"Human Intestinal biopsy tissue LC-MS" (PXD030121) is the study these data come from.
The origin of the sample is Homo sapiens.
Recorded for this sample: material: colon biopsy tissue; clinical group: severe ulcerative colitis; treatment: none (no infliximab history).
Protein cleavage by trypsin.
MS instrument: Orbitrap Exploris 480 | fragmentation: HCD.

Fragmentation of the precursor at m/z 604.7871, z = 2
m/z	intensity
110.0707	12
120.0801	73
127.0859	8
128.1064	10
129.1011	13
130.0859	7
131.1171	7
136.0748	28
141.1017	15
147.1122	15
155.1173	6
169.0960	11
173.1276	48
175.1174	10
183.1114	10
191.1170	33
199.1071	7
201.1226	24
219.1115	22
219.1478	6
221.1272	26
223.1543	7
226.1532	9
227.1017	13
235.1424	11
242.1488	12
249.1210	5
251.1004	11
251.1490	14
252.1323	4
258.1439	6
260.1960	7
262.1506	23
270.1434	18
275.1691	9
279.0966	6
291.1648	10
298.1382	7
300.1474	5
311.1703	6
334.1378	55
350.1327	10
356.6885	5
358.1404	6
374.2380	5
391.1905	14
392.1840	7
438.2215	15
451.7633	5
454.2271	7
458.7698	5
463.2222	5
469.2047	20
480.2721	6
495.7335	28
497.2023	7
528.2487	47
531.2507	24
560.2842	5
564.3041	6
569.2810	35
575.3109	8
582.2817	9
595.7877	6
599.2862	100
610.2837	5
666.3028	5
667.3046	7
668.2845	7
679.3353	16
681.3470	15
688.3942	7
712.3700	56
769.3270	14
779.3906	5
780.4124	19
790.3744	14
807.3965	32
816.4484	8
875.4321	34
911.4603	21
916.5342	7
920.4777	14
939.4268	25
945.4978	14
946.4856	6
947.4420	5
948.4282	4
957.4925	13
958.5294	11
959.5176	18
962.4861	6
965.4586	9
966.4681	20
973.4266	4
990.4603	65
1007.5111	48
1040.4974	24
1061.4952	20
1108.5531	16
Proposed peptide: FADYLAHESR (0.99)
Mods: none | Calculated monoisotopic mass: 1207.5622 Da | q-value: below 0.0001 | Protein match: Coatomer subunit epsilon (COPE, O14579) | Measured neutral mass: 1207.560 Da | Residues whose order the peaks leave open: none
Fragment assignments:
m/z 599.2862: y5
m/z 120.0801: immonium F
m/z 990.4603: y8
m/z 712.3700: y6
m/z 334.1378: b3
m/z 528.2487: y4
m/z 875.4321: y7
m/z 191.1170: a2
m/z 495.7335: y8++
m/z 136.0748: immonium Y
m/z 531.2507: y9++
m/z 262.1506: y2
m/z 219.1115: b2
m/z 469.2047: a4
m/z 1061.4952: y9
m/z 438.2215: y7++
m/z 391.1905: y3
m/z 110.0707: immonium H
m/z 251.1004: int(DY-CO)
m/z 175.1174: y1
m/z 350.1327: int(ADY)
m/z 497.2023: b4
m/z 279.0966: int(DY)
m/z 300.1474: y5++
m/z 356.6885: y6++
m/z 610.2837: b5
m/z 973.4266: y8-NH3